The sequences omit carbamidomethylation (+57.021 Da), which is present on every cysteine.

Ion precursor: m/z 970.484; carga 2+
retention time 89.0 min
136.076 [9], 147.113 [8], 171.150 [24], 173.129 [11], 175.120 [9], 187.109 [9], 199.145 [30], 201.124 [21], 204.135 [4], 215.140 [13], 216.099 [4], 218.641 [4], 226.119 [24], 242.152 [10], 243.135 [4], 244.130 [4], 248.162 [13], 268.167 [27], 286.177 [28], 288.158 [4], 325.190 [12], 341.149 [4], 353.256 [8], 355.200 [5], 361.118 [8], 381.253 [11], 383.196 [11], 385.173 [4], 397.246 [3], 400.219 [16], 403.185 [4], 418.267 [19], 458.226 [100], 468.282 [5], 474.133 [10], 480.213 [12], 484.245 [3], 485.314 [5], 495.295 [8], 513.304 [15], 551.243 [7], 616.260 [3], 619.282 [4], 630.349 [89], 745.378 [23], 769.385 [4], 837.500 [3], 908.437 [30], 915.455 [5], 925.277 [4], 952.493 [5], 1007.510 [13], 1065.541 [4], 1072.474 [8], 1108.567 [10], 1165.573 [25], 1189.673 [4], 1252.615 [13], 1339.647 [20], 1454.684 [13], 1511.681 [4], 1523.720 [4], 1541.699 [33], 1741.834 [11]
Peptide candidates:
- VVSLSDSSGTVYDPDGITK 99%
Modified residues: none
Molecular formula: C83H134N20O33
Calculated monoisotopic mass: 1938.9422 Da
Share of listed intensity explained: 62%
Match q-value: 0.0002
From protein: Glutamate dehydrogenase (NEMVEDRAFT_v1g227888, A7RFX2)
Position in protein: 264-282
Protein's organism: Nematostella vectensis
Measured neutral mass: 1938.953 Da
Order taken from the database: P14-D15, G16-I17
Identified fragments: 630.349 is y6; 1541.699 is y15; 199.145 is b2; 908.437 is y8; 286.177 is b3; 268.167 is b3-H2O; 1165.573 is y11; 171.150 is a2; 745.378 is y7; 201.124 is int(SL); 1339.647 is y13; 418.267 is y4; 1454.684 is y14; 215.140 is int(IT); 1252.615 is y12; 248.162 is y2; 1007.510 is y9; 1741.834 is y17; 383.196 is int(PDGI); 381.253 is b4-H2O; 173.129 is int(SL-CO); 1108.567 is y10; 187.109 is int(VS); 136.076 is Y immonium; 147.113 is y1; 915.455 is b10-H2O; 468.282 is b5-H2O; 403.185 is int(SLSD); 288.158 is int(SLS); 484.245 is int(PDGIT)

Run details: organism=Nematostella vectensis. Sample conditions: material: whole polyps (3 females pooled); strain: North Carolina population; treatment: control (20 °C, normal conditions). Peptides were generated by digestion with trypsin. MS instrument: Q Exactive | fragmentation: HCD.